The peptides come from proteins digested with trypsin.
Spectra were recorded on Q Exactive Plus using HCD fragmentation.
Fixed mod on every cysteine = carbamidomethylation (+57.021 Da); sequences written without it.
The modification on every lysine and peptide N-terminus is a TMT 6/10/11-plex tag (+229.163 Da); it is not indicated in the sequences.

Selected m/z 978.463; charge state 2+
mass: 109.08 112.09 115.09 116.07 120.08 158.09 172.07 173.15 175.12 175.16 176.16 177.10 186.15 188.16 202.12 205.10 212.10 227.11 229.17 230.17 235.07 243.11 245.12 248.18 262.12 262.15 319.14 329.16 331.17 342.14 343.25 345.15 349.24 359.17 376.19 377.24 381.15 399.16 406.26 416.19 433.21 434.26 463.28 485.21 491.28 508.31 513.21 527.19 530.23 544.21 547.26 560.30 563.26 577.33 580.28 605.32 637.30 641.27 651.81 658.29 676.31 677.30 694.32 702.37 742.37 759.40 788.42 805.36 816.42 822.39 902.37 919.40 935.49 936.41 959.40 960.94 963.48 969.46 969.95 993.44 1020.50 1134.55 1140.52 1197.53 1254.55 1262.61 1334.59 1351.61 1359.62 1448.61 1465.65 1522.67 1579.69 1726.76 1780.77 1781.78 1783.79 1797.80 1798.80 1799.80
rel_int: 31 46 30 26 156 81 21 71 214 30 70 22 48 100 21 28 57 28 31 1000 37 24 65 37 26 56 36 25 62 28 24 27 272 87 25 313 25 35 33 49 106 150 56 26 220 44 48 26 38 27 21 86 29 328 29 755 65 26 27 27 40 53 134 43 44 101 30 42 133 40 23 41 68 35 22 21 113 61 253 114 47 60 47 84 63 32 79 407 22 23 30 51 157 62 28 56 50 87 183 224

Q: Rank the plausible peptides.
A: FGGNPGGFGNQGGFGNSR
ID confidence: confident
Other candidates: -

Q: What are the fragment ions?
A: {"Imm-R-NH3": 112.09, "Imm-F": 120.08, "y1-NH3": 158.09, "internal GN": 172.07, "y1": 175.12, "internal GF-CO": 177.10, "internal GF": 205.10, "internal NP": 212.10, "cleaved tag": 230.17, "internal NQ": 243.11, "y2-NH3": 245.12, "internal GGF": 262.12, "y2": 262.15, "internal FGN": 319.14, "a1": 349.24, "y3-NH3": 359.17, "y3": 376.19, "b1": 377.24, "a2": 406.26, "y4-NH3": 416.19, "y4": 433.21, "b2": 434.26, "a3": 463.28, "b3": 491.28, "internal PGGFGN": 530.23, "y5-NH3": 563.26, "a4": 577.33, "y5": 580.28, "b4": 605.32, "y6": 637.30, "y14 2+": 676.31, "y7-NH3": 677.30, "y7": 694.32, "b5": 702.37, "b6-NH3": 742.37, "b6": 759.40, "a7": 788.42, "y8-NH3": 805.36, "b7": 816.42, "y8": 822.39, "y9-NH3": 919.40, "a8": 935.49, "b8": 963.48, "prec-H2O 2+": 969.46, "prec-NH3 2+": 969.95, "y10": 993.44, "b9": 1020.50, "b10": 1134.55, "y11": 1140.52, "y12": 1197.53, "y13": 1254.55, "b11": 1262.61, "y14-NH3": 1334.59, "y14": 1351.61, "b13-NH3": 1359.62, "y15-NH3": 1448.61, "y15": 1465.65, "y16": 1522.67, "y17": 1579.69}

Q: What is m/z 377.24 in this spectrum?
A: The peak at m/z 377.24 is assigned to b1, which represents the first residue (F), charge 1+.

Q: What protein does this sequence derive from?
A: TAR DNA-binding protein 43 (Tardbp, Q921F2), residues 276 to 293.

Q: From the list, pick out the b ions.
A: b1, b2, b3, b4, b5, b6, b7, b8, b9, b10 and b11.